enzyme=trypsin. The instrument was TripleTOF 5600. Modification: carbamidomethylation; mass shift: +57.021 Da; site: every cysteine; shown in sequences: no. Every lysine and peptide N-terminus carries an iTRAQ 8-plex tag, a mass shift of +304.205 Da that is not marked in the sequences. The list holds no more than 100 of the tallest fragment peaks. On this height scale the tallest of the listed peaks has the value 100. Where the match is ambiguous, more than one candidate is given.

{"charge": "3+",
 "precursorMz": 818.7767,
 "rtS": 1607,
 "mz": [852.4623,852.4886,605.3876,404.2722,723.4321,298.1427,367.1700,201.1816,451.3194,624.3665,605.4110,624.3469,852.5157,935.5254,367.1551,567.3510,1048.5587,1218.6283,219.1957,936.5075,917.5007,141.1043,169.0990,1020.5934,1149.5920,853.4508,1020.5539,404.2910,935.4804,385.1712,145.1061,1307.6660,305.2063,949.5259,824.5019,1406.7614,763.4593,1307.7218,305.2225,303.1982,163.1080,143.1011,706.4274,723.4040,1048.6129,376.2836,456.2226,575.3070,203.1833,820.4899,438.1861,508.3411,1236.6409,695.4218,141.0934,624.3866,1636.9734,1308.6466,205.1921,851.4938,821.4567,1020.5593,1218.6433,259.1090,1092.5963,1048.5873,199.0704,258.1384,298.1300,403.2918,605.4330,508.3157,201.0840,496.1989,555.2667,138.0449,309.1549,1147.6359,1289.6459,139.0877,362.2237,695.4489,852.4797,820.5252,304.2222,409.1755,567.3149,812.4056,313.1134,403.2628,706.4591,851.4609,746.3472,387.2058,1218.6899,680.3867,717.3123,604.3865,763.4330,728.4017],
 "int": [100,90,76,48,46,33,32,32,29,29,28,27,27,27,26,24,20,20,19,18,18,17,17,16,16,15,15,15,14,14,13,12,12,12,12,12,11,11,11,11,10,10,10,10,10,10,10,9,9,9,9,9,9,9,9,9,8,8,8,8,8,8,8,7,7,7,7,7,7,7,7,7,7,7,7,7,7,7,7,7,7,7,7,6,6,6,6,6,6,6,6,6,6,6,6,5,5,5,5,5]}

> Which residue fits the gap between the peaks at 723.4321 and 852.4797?
The gap is 129.0476, which matches glutamate (E), residue mass 129.0426.

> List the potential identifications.
VYGVEPAESAVLN[+0.9840]GGTPGK, high or VYGVEPAESAVLNGGTPGK isolated at M+1, very low

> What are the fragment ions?
  451.32 y1
  508.34 y2
  605.39 y3
  303.20 y3²⁺
  706.43 y4
  763.46 y5
  820.49 y6
  935.53 y7
  1048.59 y8
  1218.69 y10
  567.35 b2
  624.37 b3
  723.43 b4
  852.48 b5
  949.53 b6
  1020.56 b7
  1149.59 b8
  1236.64 b9
  1307.67 b10
  1406.76 b11
  917.50 y7-H2O
  935.48 y17-H2O²⁺
  1218.63 b9-H2O
  1289.65 b10-H2O
  376.28 a1
  385.17 int. PAES

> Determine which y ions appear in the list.
y1, y2, y3, y4, y5, y6, y7, y8 and y10.